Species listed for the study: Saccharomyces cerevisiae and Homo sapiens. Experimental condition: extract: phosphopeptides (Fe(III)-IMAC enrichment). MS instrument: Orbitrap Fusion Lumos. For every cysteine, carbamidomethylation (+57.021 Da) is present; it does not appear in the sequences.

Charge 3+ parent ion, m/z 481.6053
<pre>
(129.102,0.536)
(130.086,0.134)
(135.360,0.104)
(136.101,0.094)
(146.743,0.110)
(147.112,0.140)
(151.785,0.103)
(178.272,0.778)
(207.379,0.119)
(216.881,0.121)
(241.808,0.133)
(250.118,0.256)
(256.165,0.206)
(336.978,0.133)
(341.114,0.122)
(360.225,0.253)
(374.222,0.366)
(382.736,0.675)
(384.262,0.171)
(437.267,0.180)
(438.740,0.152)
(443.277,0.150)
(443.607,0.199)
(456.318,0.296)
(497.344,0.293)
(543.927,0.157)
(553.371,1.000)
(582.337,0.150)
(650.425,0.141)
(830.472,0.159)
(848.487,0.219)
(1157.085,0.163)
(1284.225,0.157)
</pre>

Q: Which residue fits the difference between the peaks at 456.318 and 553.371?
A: Difference 97.053, in line with proline (P) (residue mass 97.053).

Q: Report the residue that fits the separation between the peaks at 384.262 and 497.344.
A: Peak-to-peak difference 113.082; matches leucine or isoleucine (L/I), residue mass 113.084.

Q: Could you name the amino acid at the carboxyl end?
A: Residue: lysine (K).

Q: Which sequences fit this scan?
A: KLAALES[+79.9663]PPPVLK (confident, 99%)

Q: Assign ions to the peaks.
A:
147.112 y1
456.318 y4
553.371 y5
650.425 y6
384.262 b4
497.344 b5
129.102 y1-H2O
130.086 y1-NH3
360.225 y7-H3PO4^2
848.487 y8-H3PO4
256.165 int. LAA

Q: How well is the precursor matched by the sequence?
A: The error is -0.3 ppm, given a calculated m/z of 481.6055.

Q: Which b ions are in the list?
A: b4 and b5.

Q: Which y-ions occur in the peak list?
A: y1, y4, y5 and y6.

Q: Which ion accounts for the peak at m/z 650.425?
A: m/z 650.425, ion y6, the last 6 residues (PPPVLK), charge 1+.